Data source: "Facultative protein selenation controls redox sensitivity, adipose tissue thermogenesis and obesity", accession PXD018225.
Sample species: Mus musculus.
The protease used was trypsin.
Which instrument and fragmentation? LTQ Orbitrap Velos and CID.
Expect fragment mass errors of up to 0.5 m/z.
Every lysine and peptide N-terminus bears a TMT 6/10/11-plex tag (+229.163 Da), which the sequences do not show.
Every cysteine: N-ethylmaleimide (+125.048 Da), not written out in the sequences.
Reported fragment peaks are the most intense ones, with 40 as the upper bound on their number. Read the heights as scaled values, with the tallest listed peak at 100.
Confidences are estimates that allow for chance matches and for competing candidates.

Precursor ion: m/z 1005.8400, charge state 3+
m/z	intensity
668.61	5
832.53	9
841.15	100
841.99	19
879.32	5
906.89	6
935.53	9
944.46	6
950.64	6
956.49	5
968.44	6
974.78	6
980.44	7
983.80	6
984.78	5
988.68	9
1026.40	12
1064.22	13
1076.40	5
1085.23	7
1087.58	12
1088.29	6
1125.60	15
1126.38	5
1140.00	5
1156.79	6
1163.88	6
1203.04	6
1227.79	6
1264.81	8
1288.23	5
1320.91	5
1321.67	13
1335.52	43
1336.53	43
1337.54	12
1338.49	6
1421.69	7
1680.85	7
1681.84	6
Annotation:
ion	m/z
y7	879.32
y11	1335.52
b7	980.44
b15	1680.85
b15++	841.15
b22++	1264.81
b15 isotope	1681.84
Matches:
- LPPLNSETGGNSANVPDLMDEFIAER (high)
PTMs: only the fixed ones
Calculated monoisotopic mass: 3014.4858 Da
Error: +4.1 ppm
Organism: Mus musculus
Neutral mass: 3014.498 Da